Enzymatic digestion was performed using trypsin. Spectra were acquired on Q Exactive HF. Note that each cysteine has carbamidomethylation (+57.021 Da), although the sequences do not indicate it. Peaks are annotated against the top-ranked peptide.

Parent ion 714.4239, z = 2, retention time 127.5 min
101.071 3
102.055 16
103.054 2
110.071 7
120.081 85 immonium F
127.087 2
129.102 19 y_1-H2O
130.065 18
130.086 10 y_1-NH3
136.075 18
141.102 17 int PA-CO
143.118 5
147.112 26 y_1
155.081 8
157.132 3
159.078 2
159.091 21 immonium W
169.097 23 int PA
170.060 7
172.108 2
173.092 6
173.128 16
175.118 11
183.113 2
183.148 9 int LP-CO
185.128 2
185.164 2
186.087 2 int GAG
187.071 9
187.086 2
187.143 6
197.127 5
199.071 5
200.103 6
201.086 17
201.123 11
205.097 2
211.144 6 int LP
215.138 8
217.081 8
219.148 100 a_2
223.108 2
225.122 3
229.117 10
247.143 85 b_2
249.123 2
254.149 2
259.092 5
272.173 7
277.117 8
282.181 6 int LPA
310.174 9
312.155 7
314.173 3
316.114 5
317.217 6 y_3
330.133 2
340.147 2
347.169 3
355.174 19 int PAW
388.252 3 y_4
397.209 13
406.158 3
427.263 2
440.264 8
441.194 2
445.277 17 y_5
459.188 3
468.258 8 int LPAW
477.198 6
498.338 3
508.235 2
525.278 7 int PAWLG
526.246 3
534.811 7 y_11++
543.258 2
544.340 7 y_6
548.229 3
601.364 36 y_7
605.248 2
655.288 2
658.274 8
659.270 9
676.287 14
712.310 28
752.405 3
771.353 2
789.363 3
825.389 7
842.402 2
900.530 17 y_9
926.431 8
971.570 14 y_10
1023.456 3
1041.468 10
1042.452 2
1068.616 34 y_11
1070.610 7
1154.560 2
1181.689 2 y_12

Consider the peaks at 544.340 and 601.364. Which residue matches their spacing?
The gap comes to 57.024. The residue that fits is glycine (G), residue mass 57.021.

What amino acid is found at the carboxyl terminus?
K, lysine.

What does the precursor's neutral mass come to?
1426.833 Da, found by subtracting 1.00728 from the m/z and multiplying the difference by 2.

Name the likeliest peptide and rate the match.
{"FVLPAWLGVGAGLK": "near certain, 99%"}
Probable co-eluting peptide: QAFEEAIAELDTLGEESYK, charge 3, m/z 715.01; its peaks: b_2 200.103, y_2 310.174, b_3 347.169, y_3 397.209, y_4 526.246, y_5 655.288, b_6 676.287, y_6 712.310, y_9 1041.468, y_10 1154.560